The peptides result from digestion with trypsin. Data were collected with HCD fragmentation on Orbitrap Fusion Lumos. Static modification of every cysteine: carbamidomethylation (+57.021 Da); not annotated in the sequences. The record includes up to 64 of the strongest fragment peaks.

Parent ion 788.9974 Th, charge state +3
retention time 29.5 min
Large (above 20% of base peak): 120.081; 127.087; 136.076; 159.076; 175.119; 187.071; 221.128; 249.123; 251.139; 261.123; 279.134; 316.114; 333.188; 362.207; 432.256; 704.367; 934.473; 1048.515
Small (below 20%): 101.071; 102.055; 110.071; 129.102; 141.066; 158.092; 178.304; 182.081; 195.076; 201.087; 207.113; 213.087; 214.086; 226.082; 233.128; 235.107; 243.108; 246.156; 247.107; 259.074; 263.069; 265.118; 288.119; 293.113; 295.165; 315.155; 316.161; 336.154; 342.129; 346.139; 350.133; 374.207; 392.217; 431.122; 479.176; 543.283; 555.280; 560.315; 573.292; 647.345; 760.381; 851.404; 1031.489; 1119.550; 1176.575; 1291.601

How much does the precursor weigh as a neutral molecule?
2363.970 Da, the result of (m/z minus 1.00728) times 3.

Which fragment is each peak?
175.119: y1
246.156: y2
333.188: y3
432.256: y4
560.315: y5
647.345: y6
704.367: y7
851.404: y8
187.071: b2
316.114: b3
479.176: b4
158.092: y1-NH3
316.161: y3-NH3
543.283: y5-NH3
934.473: y9-CH4SO
1048.515: y10-CH4SO
1119.550: y11-CH4SO
1176.575: y12-CH4SO
1291.601: y13-CH4SO
159.076: a2
288.119: a3
201.087: internal AE
207.113: internal YA-CO
235.107: internal YA
243.108: internal NQ
263.069: internal M(+15.99)D
265.118: internal EY-CO
293.113: internal EY
101.071: imm Q
102.055: imm E
120.081: imm F
136.076: imm Y

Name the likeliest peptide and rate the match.
DAEYAANQM(+15.99)DGANFM(+15.99)GSQVSAR (secure, 99%)